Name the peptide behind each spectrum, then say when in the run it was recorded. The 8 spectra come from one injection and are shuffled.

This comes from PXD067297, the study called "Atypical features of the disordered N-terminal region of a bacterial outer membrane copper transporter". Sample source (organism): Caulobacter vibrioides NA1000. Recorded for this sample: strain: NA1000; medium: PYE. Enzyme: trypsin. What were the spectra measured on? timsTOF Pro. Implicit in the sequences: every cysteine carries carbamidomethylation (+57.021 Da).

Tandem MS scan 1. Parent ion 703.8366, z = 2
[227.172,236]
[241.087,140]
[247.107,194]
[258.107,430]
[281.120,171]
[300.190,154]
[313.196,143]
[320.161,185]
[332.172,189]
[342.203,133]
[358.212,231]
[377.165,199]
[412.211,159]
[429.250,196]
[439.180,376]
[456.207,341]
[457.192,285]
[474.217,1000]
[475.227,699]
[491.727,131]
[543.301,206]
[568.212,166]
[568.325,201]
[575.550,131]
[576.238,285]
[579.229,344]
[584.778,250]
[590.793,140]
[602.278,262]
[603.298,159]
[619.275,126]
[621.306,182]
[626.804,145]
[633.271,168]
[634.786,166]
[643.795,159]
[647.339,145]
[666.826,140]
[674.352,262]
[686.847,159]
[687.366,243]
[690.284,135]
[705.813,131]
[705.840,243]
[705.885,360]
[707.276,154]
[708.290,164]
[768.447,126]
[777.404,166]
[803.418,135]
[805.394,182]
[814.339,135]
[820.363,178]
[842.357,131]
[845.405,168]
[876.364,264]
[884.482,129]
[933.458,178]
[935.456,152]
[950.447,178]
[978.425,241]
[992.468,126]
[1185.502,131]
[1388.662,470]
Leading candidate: LLMATSGMQPTQE (99%)
Marked peaks:
* 474.217 = y4
* 258.107 = y2-18
* 456.207 = y4-18
* 457.192 = y4-17
* 602.278 = y5
* 674.352 = b7
* 978.425 = y9
* 227.172 = b2
* 358.212 = b3
* 377.165 = y3
* 429.250 = b4
* 805.394 = b8
* 933.458 = b9
Retention time: 32.9 min

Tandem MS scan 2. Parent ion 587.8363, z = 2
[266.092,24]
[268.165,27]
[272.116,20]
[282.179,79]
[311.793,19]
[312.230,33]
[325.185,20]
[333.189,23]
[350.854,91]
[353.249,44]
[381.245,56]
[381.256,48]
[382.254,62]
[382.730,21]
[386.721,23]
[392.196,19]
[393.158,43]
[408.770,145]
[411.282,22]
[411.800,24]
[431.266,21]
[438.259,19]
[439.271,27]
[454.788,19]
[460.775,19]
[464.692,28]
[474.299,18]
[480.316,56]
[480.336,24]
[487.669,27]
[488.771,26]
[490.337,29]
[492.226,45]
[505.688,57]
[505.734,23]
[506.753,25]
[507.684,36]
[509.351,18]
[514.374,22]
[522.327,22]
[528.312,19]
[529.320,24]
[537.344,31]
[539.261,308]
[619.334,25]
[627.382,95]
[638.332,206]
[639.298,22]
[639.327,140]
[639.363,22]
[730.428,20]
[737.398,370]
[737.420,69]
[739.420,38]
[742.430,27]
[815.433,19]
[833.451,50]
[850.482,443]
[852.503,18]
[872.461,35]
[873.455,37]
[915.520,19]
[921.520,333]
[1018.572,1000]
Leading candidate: GVPALVVFMNK (99%)
Marked peaks:
* 1018.572 = y9
* 850.482 = y7
* 737.398 = y6
* 921.520 = y8
* 539.261 = y4
* 638.332 = y5
* 627.382 = int. PALVVF
* 282.179 = int. PAL
* 381.245 = int. VPAL
* 480.316 = int. PALVV
* 833.451 = y7-17
* 492.226 = int. VFMN
* 393.158 = int. FMN
* 312.230 = int. LVV
* 537.344 = b6
* 268.165 = int. VPA
* 325.185 = b4
* 392.196 = y3
Retention time: 50.4 min

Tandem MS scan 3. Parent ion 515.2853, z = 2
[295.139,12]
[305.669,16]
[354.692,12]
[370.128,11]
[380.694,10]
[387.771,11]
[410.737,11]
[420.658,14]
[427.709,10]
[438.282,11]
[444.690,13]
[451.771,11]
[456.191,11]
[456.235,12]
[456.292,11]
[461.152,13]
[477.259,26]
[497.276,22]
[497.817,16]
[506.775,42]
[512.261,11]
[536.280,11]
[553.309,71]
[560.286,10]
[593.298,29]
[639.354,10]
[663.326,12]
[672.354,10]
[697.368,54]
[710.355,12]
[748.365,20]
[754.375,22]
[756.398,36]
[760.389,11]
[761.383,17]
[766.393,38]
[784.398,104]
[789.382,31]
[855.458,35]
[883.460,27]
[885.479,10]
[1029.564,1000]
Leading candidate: RLPADGSSVK (99%)
Marked peaks:
* 1029.564 = parent
* 784.398 = b8
* 553.309 = b5
* 697.368 = b7
* 506.775 = parent-17(2+)
* 766.393 = b8-18
* 756.398 = a8
* 855.458 = y9-18
* 593.298 = b6-17
* 883.460 = b9
* 477.259 = y5
* 305.669 = b6(2+)
* 663.326 = y7
* 438.282 = b4
* 760.389 = y8
* 536.280 = b5-17
* 380.694 = y8(2+)
Retention time: 15.2 min

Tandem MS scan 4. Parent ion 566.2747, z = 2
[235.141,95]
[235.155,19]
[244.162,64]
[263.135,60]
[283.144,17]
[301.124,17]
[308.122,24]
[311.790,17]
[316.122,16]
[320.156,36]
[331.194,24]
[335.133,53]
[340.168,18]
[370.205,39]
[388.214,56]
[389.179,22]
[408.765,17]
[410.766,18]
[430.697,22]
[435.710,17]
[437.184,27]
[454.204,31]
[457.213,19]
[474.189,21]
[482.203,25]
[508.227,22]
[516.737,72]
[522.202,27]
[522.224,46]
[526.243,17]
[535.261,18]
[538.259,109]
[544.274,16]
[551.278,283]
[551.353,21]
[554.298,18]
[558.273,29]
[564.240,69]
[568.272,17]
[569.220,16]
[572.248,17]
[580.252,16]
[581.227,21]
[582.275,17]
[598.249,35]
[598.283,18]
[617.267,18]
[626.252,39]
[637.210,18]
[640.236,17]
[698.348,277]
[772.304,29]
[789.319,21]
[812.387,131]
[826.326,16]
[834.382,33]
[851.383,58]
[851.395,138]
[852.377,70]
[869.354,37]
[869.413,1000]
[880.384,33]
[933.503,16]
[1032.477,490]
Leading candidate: VYGNFYGSPK (99%)
Marked peaks:
* 869.413 = y8
* 1032.477 = y9
* 551.278 = y5
* 698.348 = y6
* 851.395 = y8-18
* 812.387 = y7
* 235.141 = a2
* 516.737 = y9(2+)
* 852.377 = y8-17
* 564.240 = b5-17
* 244.162 = y2
* 263.135 = b2
* 388.214 = y4
* 335.133 = int. YGN
* 370.205 = y4-18
* 320.156 = b3
* 308.122 = int. YGS
* 331.194 = y3
* 508.227 = y9-17(2+)
Retention time: 24.2 min

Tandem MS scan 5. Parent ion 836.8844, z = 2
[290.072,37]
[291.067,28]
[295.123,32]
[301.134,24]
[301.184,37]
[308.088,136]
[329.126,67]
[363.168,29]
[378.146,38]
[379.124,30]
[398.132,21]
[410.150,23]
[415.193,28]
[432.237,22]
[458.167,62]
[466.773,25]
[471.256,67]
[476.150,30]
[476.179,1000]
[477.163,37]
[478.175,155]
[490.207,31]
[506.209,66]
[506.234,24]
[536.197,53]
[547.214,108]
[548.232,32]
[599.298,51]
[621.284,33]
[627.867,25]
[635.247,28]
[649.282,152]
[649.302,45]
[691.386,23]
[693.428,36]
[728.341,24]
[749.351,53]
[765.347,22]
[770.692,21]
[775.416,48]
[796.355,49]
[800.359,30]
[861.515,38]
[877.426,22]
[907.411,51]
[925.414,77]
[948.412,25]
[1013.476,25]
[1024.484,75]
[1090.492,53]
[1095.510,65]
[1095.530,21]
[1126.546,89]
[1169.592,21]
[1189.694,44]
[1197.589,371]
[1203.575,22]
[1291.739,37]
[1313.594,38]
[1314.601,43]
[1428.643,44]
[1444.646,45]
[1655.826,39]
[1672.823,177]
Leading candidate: LDYDAAVQHLAPACE (99%)
Marked peaks:
* 476.179 = y4
* 1197.589 = b11
* 649.282 = b6
* 308.088 = y2
* 547.214 = y5
* 1126.546 = b10
* 925.414 = y8
* 1024.484 = y9
* 329.126 = int. PAC
* 458.167 = y4-18
* 599.298 = b11(2+)
* 907.411 = y8-18
* 1444.646 = y13
* 621.284 = a6
* 379.124 = y3
* 1013.476 = b9
* 1169.592 = a11
* 1095.530 = y10
Retention time: 34.0 min

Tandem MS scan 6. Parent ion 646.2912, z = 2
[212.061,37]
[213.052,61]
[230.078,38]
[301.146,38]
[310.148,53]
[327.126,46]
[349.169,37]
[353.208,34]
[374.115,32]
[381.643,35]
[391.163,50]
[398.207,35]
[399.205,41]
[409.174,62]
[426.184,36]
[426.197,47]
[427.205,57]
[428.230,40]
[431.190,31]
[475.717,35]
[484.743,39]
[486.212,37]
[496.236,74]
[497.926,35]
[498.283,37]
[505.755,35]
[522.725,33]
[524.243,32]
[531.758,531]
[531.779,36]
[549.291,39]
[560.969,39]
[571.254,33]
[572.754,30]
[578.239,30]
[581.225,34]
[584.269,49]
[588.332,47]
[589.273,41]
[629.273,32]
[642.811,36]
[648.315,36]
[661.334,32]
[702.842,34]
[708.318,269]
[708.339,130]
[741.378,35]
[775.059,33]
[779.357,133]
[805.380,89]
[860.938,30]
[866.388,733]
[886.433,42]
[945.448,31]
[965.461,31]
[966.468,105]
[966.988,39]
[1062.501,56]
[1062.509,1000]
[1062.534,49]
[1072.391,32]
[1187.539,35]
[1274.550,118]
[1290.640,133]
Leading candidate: DNPVSAPDFSDK (98%)
Marked peaks:
* 1062.509 = y10
* 866.388 = y8
* 531.758 = y10(2+)
* 708.318 = y6
* 779.357 = y7
* 496.236 = y4
* 409.174 = b4-17
* 213.052 = b2-17
* 584.269 = b6
* 426.197 = b4
* 327.126 = b3
* 230.078 = b2
* 349.169 = y3
* 431.190 = int. APDF
* 965.461 = y9
Retention time: 25.2 min

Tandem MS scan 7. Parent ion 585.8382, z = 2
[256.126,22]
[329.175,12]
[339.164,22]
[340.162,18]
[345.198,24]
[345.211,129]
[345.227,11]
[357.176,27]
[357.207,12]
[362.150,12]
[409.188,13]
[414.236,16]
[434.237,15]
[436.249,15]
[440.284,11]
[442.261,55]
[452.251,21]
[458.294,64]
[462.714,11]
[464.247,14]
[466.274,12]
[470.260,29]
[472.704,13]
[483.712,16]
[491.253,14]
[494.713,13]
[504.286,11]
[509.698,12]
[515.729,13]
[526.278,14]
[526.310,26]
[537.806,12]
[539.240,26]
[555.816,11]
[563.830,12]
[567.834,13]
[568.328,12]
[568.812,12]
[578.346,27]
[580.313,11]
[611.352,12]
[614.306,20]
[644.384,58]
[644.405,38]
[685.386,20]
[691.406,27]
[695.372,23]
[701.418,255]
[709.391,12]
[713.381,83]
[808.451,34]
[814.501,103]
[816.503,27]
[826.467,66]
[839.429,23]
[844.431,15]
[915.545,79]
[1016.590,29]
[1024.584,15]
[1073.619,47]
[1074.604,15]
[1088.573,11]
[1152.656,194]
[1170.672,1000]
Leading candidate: PGTTLGSVLPTK (99%)
Marked peaks:
* 1170.672 = parent
* 701.418 = y7
* 345.211 = y3
* 814.501 = y8
* 713.381 = b8
* 915.545 = y9
* 826.467 = b9
* 458.294 = y4
* 442.261 = a5
* 1073.619 = y11
* 644.405 = y6
* 808.451 = b9-18
* 470.260 = b5
* 1016.590 = y10
* 357.176 = b4
* 695.372 = b8-18
* 256.126 = b3
* 339.164 = b4-18
* 452.251 = b5-18
* 685.386 = a8
* 614.306 = b7
* 1024.584 = b11
* 440.284 = y4-18
Retention time: 39.3 min

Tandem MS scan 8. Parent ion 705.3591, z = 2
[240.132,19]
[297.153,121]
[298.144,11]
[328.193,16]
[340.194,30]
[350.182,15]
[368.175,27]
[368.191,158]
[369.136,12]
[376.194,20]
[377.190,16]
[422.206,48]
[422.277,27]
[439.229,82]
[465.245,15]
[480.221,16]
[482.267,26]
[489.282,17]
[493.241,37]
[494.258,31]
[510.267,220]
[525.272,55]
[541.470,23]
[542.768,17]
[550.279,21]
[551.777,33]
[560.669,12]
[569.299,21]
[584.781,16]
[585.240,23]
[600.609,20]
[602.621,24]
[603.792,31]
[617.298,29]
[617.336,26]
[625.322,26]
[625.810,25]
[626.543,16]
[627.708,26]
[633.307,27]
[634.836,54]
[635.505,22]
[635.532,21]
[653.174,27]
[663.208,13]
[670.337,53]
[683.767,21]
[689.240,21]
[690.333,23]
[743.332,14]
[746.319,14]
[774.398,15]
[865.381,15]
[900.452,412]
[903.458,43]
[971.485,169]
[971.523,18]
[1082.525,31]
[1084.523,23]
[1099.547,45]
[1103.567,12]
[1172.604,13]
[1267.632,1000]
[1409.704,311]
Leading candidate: AAPAQAPGEQLGGSR (99%)
Marked peaks:
* 1267.632 = y13
* 900.452 = y9
* 1409.704 = parent
* 510.267 = b6
* 971.485 = y10
* 368.191 = int. APAQ
* 297.153 = int. PAQ
* 439.229 = b5
* 422.206 = b5-17
* 1099.547 = y11
* 493.241 = b6-17
* 1082.525 = y11-17
* 482.267 = a6
* 617.336 = y6
* 625.322 = y13-18(2+)
* 625.810 = y13-17(2+)
* 550.279 = y11(2+)
* 376.194 = y4
* 240.132 = b3
* 489.282 = y5
* 465.245 = int. PAQAP
Retention time: 19.2 min